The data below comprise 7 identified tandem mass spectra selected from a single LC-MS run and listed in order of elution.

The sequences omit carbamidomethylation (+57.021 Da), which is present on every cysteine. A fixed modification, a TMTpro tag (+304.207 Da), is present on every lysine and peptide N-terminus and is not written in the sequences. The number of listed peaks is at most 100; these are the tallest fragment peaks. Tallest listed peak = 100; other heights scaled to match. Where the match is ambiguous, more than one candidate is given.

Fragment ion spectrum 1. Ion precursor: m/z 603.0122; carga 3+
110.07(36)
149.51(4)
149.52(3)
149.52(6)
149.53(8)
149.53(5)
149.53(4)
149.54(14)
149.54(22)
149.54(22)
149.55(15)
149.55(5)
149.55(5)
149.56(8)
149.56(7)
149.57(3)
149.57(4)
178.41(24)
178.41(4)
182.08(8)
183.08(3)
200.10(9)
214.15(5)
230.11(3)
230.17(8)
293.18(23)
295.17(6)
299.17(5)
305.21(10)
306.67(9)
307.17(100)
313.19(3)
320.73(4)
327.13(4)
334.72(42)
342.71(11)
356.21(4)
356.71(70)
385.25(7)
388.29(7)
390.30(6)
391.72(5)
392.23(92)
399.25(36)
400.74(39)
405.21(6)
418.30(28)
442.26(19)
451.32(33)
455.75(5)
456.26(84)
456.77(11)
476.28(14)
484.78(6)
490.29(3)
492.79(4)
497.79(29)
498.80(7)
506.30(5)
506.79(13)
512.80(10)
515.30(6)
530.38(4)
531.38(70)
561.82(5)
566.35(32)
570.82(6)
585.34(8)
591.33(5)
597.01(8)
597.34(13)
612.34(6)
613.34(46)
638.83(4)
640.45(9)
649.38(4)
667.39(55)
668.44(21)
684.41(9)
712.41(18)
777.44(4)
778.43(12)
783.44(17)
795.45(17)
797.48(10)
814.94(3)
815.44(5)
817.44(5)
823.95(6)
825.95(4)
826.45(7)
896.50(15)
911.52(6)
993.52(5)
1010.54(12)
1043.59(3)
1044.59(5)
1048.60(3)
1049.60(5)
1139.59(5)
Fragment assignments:
m/z 451.32: y1 +K
m/z 566.35: y2 +D
m/z 667.39: y3 +T
m/z 795.45: y4 +Q
m/z 896.50: y5 +T
m/z 1010.54: y6 +N
m/z 1139.59: y7 +E
m/z 638.83: y8^2 +H
m/z 418.30: b1 +I
m/z 531.38: b2 +L
m/z 668.44: b3 +H
m/z 334.72: b3^2
m/z 797.48: b4 +E
m/z 399.25: b4^2
m/z 506.79: b6^2 +NT
m/z 570.82: b7^2 +Q
m/z 649.38: y3-H2O
m/z 777.44: y4-H2O
m/z 778.43: y4-NH3
m/z 993.52: y6-NH3
m/z 497.79: b6-H2O^2
m/z 561.82: b7-H2O^2
m/z 612.34: b8-H2O^2
m/z 390.30: a1
m/z 640.45: a3
m/z 597.01: prec-H2O^3
m/z 597.34: prec-NH3^3
m/z 110.07: imm(H)
m/z 305.21: cleaved tag
Top candidate: ILHENTQTDK (near certain, 99%)
Elemental formula: C66[13C]14H133N17[15N]4O25; Cleavages seen: 9 of 9; From protein: Monofunctional C1-tetrahydrofolate synthase, mitochondrial (MTHFD1L, Q6UB35); Order not fixed by the main ion series: none

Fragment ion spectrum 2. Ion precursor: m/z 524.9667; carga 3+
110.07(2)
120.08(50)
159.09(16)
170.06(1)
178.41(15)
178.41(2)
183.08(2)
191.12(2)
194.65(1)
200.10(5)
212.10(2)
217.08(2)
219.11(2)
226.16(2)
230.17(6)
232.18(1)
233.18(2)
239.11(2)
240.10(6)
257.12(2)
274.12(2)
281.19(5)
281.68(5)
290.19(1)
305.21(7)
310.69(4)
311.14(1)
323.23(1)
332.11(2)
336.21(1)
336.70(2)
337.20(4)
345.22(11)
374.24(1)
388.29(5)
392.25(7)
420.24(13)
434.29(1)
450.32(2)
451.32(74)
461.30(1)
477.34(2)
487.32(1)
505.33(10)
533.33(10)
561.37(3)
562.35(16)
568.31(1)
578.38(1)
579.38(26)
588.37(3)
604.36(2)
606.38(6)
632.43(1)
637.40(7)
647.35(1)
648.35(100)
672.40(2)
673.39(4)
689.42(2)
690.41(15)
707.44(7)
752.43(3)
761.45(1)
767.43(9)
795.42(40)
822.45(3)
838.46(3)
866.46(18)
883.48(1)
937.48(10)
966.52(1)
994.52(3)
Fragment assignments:
m/z 451.32: y1 +K
m/z 226.16: y1^2
m/z 579.38: y2 +Q
m/z 290.19: y2^2
m/z 707.44: y3 +Q
m/z 420.24: b1 +D
m/z 533.33: b2 +L
m/z 648.35: b3 +D
m/z 795.42: b4 +F
m/z 866.46: b5 +A
m/z 994.52: b6 +Q
m/z 434.29: y1-NH3
m/z 561.37: y2-H2O
m/z 562.35: y2-NH3
m/z 281.68: y2-NH3^2
m/z 690.41: y3-NH3
m/z 761.45: y4-NH3
m/z 392.25: a1
m/z 505.33: a2
m/z 767.43: a4
m/z 838.46: a5
m/z 966.52: a6
m/z 191.12: internal FA-CO
m/z 200.10: internal AQ
m/z 219.11: internal FA
m/z 257.12: internal QQ
m/z 120.08: imm(F)
m/z 305.21: cleaved tag
Top candidate: DLDFAQQK (near certain, 99%)
Elemental formula: C58[13C]14H115N13[15N]4O21; Cleavages seen: 7 of 7; From protein: SURP and G-patch domain-containing protein 2 (SUGP2, Q8IX01); Order not fixed by the main ion series: none

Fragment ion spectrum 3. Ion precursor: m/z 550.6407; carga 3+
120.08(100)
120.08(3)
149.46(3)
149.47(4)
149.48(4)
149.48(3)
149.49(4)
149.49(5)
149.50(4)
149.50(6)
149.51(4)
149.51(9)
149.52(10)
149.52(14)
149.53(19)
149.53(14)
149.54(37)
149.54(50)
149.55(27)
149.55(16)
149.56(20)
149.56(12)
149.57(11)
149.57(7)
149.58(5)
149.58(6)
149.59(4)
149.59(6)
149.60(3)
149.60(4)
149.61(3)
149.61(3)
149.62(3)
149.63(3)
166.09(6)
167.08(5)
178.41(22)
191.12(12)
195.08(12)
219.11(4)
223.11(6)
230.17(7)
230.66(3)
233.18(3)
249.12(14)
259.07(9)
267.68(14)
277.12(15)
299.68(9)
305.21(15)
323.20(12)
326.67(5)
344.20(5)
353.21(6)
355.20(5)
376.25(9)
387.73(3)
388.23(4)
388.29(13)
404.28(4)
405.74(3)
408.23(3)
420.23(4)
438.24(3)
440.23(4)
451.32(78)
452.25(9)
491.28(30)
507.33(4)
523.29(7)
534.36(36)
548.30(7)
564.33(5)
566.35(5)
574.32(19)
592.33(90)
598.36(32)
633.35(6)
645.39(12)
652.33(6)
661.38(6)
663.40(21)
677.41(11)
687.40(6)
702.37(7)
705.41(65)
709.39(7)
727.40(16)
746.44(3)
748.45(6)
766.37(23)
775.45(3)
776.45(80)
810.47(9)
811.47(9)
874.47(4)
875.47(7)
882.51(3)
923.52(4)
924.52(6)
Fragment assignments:
m/z 451.32: y1 +K
m/z 598.36: y2 +M[+15.9949]
m/z 299.68: y2^2
m/z 727.40: y3 +E
m/z 874.47: y4 +F
m/z 376.25: b1 +A
m/z 491.28: b2 +D
m/z 592.33: b3 +T
m/z 705.41: b4 +L
m/z 776.45: b5 +A
m/z 923.52: b6 +F
m/z 534.36: y2-CH4SO
m/z 267.68: y2-CH4SO^2
m/z 663.40: y3-CH4SO
m/z 709.39: y3-H2O
m/z 355.20: y3-H2O^2
m/z 810.47: y4-CH4SO
m/z 574.32: b3-H2O
m/z 687.40: b4-H2O
m/z 564.33: a3
m/z 677.41: a4
m/z 748.45: a5
m/z 191.12: internal AF-CO
m/z 219.11: internal AF
m/z 249.12: internal FE-CO
m/z 277.12: internal FE
m/z 120.08: imm(F)
m/z 305.21: cleaved tag
m/z 811.47: y4-CH4SO+i
Top candidate: ADTLAFEM[+15.9949]K (near certain, 99%)
Elemental formula: C61[13C]14H122N12[15N]4O22S; Cleavages seen: 8 of 8; From protein: Protein Hook homolog 1 (HOOK1, Q9UJC3); Order not fixed by the main ion series: none

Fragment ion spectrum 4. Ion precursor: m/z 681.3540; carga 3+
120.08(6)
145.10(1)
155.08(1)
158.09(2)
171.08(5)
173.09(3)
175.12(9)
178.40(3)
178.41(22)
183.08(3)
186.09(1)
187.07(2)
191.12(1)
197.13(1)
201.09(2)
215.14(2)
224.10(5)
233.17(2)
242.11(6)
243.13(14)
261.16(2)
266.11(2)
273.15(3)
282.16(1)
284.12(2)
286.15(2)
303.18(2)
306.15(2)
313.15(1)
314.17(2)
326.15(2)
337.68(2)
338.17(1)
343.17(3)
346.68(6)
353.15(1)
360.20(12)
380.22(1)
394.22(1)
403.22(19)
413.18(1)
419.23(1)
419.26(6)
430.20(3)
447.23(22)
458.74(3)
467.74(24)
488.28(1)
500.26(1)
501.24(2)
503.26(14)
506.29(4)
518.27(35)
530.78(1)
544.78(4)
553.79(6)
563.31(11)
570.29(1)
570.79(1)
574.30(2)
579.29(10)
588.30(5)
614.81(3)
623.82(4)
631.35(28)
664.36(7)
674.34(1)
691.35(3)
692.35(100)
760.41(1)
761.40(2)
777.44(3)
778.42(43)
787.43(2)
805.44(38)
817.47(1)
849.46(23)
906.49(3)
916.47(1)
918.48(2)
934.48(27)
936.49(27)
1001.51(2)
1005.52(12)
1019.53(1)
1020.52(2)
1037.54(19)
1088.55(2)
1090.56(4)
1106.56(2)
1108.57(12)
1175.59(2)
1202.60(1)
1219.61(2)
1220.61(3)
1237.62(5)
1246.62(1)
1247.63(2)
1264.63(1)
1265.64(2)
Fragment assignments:
m/z 175.12: y1 +R
m/z 303.18: y2 +Q
m/z 360.20: y3 +G
m/z 447.23: y4 +S
m/z 518.27: y5 +A
m/z 631.35: y6 +L
m/z 778.42: y7 +F
m/z 849.46: y8 +A
m/z 936.49: y9 +S
m/z 1037.54: y10 +T
m/z 1108.57: y11 +A
m/z 1237.62: y12 +E
m/z 419.26: b1 +N
m/z 506.29: b2 +S
m/z 563.31: b3 +G
m/z 692.35: b4 +E
m/z 805.44: b5 +L
m/z 934.48: b6 +E
m/z 1005.52: b7 +A
m/z 1106.56: b8 +T
m/z 1264.63: b10 +SA
m/z 158.09: y1-NH3
m/z 286.15: y2-NH3
m/z 343.17: y3-NH3
m/z 430.20: y4-NH3
m/z 500.26: y5-H2O
m/z 501.24: y5-NH3
m/z 760.41: y7-H2O
m/z 761.40: y7-NH3
m/z 918.48: y9-H2O
m/z 1019.53: y10-H2O
m/z 1090.56: y11-H2O
m/z 1219.61: y12-H2O
m/z 488.28: b2-H2O
m/z 674.34: b4-H2O
m/z 787.43: b5-H2O
m/z 916.47: b6-H2O
m/z 1088.55: b8-H2O
m/z 1175.59: b9-H2O
m/z 1246.62: b10-H2O
m/z 664.36: a4
m/z 777.44: a5
m/z 906.49: a6
m/z 145.10: internal AT-CO
m/z 155.08: internal AT-H2O
m/z 173.09: internal AT
m/z 183.08: internal EA-H2O
m/z 186.09: internal GQ
m/z 187.07: internal GE
m/z 201.09: internal EA
m/z 215.14: internal EL-CO
m/z 233.17: internal FL-CO
m/z 243.13: internal EL
m/z 261.16: internal FL
m/z 306.15: internal SAF
m/z 314.17: internal LEA
m/z 419.23: internal SAFL
m/z 120.08: imm(F)
m/z 1220.61: y12-H2O+i
m/z 1247.63: b10-H2O+i
m/z 1265.64: b10+i
Top candidate: NSGELEATSAFLASGQR (near certain, 99%)
Elemental formula: C80[13C]7H141N23[15N]2O31; Cleavages seen: 16 of 16; From protein: Telomeric repeat-binding factor 2-interacting protein 1 (TERF2IP, Q9NYB0); Order not fixed by the main ion series: none

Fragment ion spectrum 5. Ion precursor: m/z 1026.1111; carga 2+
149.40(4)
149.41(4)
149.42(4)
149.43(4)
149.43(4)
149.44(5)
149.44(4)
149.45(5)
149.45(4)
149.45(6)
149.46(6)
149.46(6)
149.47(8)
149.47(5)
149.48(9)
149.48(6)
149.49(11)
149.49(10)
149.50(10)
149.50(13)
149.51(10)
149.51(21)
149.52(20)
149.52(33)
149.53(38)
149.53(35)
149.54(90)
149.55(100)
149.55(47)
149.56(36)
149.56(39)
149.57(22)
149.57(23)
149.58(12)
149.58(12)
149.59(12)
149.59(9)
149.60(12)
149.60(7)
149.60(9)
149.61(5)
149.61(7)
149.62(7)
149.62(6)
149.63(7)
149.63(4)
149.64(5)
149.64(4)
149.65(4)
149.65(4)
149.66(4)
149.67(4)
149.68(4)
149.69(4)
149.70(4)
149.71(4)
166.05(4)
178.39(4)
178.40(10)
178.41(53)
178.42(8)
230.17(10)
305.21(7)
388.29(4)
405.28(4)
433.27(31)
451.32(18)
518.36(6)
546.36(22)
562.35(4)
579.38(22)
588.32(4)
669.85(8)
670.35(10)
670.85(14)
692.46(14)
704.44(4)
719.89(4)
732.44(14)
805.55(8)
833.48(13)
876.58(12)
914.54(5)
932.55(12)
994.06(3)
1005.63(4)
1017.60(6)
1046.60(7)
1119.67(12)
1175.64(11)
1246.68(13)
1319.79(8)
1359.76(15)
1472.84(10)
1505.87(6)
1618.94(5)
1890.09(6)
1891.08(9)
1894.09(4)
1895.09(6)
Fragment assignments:
m/z 451.32: y1 +K
m/z 579.38: y2 +Q
m/z 692.46: y3 +I
m/z 805.55: y4 +L
m/z 876.58: y5 +A
m/z 1005.63: y6 +E
m/z 1119.67: y7 +N
m/z 1319.79: y9 +TV
m/z 1505.87: y10 +W
m/z 1618.94: y11 +I
m/z 433.27: b1 +Q
m/z 546.36: b2 +I
m/z 732.44: b3 +W
m/z 833.48: b4 +T
m/z 932.55: b5 +V
m/z 1046.60: b6 +N
m/z 1175.64: b7 +E
m/z 1246.68: b8 +A
m/z 1359.76: b9 +L
m/z 1472.84: b10 +I
m/z 562.35: y2-NH3
m/z 914.54: b5-H2O
m/z 405.28: a1
m/z 518.36: a2
m/z 704.44: a3
m/z 1017.60: prec-NH3^2
m/z 305.21: cleaved tag
Top candidate: QIWTVNEALIQK (near certain, 99%)
Elemental formula: C82[13C]14H157N19[15N]4O25; Cleavages seen: 11 of 11; From protein: Probable E3 ubiquitin-protein ligase HERC4 (HERC4, Q5GLZ8); Order not fixed by the main ion series: none

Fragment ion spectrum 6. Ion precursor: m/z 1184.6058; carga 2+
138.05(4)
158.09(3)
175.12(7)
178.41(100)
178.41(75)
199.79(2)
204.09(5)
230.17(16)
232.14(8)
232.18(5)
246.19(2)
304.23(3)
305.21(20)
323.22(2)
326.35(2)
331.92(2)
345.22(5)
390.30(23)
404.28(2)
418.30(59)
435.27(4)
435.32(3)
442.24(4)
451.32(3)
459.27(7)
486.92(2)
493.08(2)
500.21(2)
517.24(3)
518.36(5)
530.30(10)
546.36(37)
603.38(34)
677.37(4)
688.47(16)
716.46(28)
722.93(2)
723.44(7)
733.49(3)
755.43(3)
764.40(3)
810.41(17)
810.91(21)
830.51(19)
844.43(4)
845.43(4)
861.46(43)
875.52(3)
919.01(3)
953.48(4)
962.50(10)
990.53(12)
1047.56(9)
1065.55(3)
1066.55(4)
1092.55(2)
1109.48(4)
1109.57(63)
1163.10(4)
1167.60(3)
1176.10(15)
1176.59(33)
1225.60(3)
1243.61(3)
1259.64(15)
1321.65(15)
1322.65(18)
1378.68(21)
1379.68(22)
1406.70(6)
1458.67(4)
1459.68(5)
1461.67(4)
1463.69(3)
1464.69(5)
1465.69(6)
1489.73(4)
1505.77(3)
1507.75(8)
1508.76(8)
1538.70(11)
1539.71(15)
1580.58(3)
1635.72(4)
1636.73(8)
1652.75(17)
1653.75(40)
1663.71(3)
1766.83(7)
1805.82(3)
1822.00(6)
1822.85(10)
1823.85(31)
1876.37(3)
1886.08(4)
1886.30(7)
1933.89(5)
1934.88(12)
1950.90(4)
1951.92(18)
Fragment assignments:
m/z 175.12: y1 +R
m/z 232.14: y2 +G
m/z 345.22: y3 +L
m/z 459.27: y4 +N
m/z 530.30: y5 +A
m/z 677.37: y6 +F
m/z 764.40: y7 +S
m/z 861.46: y8 +P
m/z 962.50: y9 +T
m/z 1109.57: y10 +F
m/z 1321.65: y12 +PD
m/z 1378.68: y13 +G
m/z 1538.70: y14 +C
m/z 1652.75: y15 +N
m/z 1822.85: y17 +GI
m/z 1950.90: y18 +Q
m/z 418.30: b1 +L
m/z 546.36: b2 +Q
m/z 603.38: b3 +G
m/z 716.46: b4 +I
m/z 830.51: b5 +N
m/z 990.53: b6 +C
m/z 1047.56: b7 +G
m/z 1259.64: b9 +PD
m/z 1406.70: b10 +F
m/z 1507.75: b11 +T
m/z 158.09: y1-NH3
m/z 442.24: y4-NH3
m/z 844.43: y8-NH3
m/z 1092.55: y10-NH3
m/z 1635.72: y15-NH3
m/z 1805.82: y17-NH3
m/z 1933.89: y18-NH3
m/z 1489.73: b11-H2O
m/z 390.30: a1
m/z 518.36: a2
m/z 688.47: a4
m/z 1176.10: prec-NH3^2
m/z 517.24: internal PSFAN
m/z 305.21: cleaved tag
m/z 845.43: y8-NH3+i
m/z 1176.59: prec-NH3^2+i
m/z 1322.65: y12+i
m/z 1379.68: y13+i
m/z 1508.76: b11+i
m/z 1539.71: y14+i
m/z 1636.73: y15-NH3+i
Top candidate: LQGINCGPDFTPSFANLGR (near certain, 99%)
Elemental formula: C98[13C]7H163N27[15N]2O31S; Cleavages seen: 17 of 18; From protein: Eukaryotic translation initiation factor 4 gamma 1 (EIF4G1, Q04637); Order not fixed by the main ion series: P8-D9

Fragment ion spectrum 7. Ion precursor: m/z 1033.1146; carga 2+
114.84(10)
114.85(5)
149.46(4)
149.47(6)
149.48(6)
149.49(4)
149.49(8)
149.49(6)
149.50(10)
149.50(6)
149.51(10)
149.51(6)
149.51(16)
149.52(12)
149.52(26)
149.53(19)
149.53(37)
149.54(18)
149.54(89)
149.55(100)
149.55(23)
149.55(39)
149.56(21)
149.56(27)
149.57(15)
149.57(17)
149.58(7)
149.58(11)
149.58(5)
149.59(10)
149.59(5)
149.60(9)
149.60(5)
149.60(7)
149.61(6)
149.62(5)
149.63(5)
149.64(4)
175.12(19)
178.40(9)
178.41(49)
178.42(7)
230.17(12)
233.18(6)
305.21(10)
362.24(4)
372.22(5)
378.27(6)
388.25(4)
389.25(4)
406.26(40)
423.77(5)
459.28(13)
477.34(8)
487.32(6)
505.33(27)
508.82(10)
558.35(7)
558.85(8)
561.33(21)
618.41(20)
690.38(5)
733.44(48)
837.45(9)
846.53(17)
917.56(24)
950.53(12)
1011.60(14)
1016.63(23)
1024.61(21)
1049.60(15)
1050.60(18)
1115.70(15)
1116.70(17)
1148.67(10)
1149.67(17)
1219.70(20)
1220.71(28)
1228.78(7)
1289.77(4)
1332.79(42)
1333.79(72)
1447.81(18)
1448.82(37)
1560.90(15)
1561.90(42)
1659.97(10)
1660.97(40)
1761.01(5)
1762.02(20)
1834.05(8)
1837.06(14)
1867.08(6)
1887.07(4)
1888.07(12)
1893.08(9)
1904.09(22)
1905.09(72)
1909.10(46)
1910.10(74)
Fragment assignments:
m/z 175.12: y1 +R
m/z 389.25: y3 +TL
m/z 561.33: y5 +TA
m/z 690.38: y6 +E
m/z 837.45: y7 +F
m/z 950.53: y8 +L
m/z 1049.60: y9 +V
m/z 1148.67: y10 +V
m/z 1219.70: y11 +A
m/z 1332.79: y12 +L
m/z 1447.81: y13 +D
m/z 1560.90: y14 +L
m/z 1659.97: y15 +V
m/z 406.26: b1 +T
m/z 505.33: b2 +V
m/z 618.41: b3 +L
m/z 733.44: b4 +D
m/z 846.53: b5 +L
m/z 917.56: b6 +A
m/z 1016.63: b7 +V
m/z 1115.70: b8 +V
m/z 1228.78: b9 +L
m/z 372.22: y3-NH3
m/z 487.32: b2-H2O
m/z 378.27: a1
m/z 477.34: a2
m/z 305.21: cleaved tag
m/z 1050.60: y9+i
m/z 1116.70: b8+i
m/z 1220.71: y11+i
Top candidate: TVLDLAVVLFETATLR (near certain, 99%)
Elemental formula: C89[13C]7H162N20[15N]2O27; Cleavages seen: 13 of 15; From protein: Endoplasmin (HSP90B1, P14625); Order not fixed by the main ion series: T12-A13, T14-L15

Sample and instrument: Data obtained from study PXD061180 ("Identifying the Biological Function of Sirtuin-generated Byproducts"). The origin of the sample is Homo sapiens. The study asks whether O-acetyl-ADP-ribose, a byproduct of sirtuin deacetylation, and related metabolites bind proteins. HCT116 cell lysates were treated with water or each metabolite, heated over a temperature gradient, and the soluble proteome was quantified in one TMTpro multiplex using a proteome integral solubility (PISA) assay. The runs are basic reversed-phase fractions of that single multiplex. Experimental condition: strain: HCT116; material: cell lysate; extract: soluble fraction after 48-58 °C heat gradient; multiplexed treatments: water control, O-acetyl-ADP-ribose, ADP-ribose, nicotinamide, NAD, AMP (1 mM each). The enzyme used for digestion was trypsin. MS2 spectra: HCD, acquired on Orbitrap Fusion Lumos.